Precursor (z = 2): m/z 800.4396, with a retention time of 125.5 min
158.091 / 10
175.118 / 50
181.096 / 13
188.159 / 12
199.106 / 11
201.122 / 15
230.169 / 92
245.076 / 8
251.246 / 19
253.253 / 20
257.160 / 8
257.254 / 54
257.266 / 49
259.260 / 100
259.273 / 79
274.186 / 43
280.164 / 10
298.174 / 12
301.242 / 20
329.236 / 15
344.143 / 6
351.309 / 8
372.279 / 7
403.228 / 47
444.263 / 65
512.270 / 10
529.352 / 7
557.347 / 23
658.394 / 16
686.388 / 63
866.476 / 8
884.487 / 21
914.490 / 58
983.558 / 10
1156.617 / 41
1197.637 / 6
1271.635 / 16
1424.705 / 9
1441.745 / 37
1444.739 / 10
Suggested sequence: (+229.16)-VDLEPTVVDEVR [near certain, 99%]
Modifications: a TMT 6/10/11-plex tag on the N-terminus | Matched intensity: 63% | Observed mass: 1598.865 Da | Residues the ladder does not order: P5-T6, V8-D9
Labelled peaks: tag ion = 230.17; b2 = 444.26; b4 = 686.39; y8 = 914.49; y1 = 175.12; y3 = 403.23; y2 = 274.19; y10 = 1156.62; b3 = 557.35; b6 = 884.49; a1 = 301.24; y11 = 1271.64; a4 = 658.39; int. TV = 201.12; b1 = 329.24; int. PT-H2O = 181.10; int. PTV = 298.17; int. PT = 199.11; int. PTVVD = 512.27; b7 = 983.56; y1-NH3 = 158.09; int. PTV-H2O = 280.16; int. DE = 245.08; y2-NH3 = 257.16; b6-H2O = 866.48; a3 = 529.35; int. VDE = 344.14

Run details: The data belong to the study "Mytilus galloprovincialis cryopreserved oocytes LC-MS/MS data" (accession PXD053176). Origin (species): Mytilus galloprovincialis. Conditions of this sample: material: oocytes; multiplexed conditions: seawater control, DMSO 1.5 M, ethylene glycol 1.5 M, each cryoprotectant with flash freezing or monitored slow freezing; fraction: 1. Digestion: trypsin. The instrument used was LTQ Orbitrap Elite.